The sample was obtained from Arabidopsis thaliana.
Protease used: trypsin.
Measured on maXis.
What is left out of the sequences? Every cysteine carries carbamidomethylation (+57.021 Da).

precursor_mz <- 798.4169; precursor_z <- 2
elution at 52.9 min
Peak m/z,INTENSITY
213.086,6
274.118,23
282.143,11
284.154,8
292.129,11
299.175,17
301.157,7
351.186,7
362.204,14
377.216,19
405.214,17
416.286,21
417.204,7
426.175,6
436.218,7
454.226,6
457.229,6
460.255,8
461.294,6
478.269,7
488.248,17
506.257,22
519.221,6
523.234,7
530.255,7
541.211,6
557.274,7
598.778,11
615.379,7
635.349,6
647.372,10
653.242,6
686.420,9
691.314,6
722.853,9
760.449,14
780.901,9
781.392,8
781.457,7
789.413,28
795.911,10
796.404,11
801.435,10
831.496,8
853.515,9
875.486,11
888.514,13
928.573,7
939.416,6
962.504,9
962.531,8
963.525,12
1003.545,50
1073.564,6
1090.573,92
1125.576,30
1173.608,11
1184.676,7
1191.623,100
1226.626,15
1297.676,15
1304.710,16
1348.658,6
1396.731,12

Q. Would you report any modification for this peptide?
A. No modifications to list.

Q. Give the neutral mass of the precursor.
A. It is 1594.819 Da, since (m/z − 1.00728) × 2 gives that value.

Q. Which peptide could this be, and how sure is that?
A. QAVATYSCIWGIVK (0.99)

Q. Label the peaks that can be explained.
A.
m/z 282.143: b3-NH3
m/z 299.175: b3
m/z 416.286: y4
m/z 454.226: b5-NH3
m/z 789.413: precursor-H2O++
m/z 875.486: y7
m/z 962.504: y8
m/z 1125.576: y9
m/z 1226.626: y10
m/z 1297.676: y11
m/z 1396.731: y12

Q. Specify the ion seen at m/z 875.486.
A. m/z 875.486 is y7: the last 7 residues (CIWGIVK), charge 1+.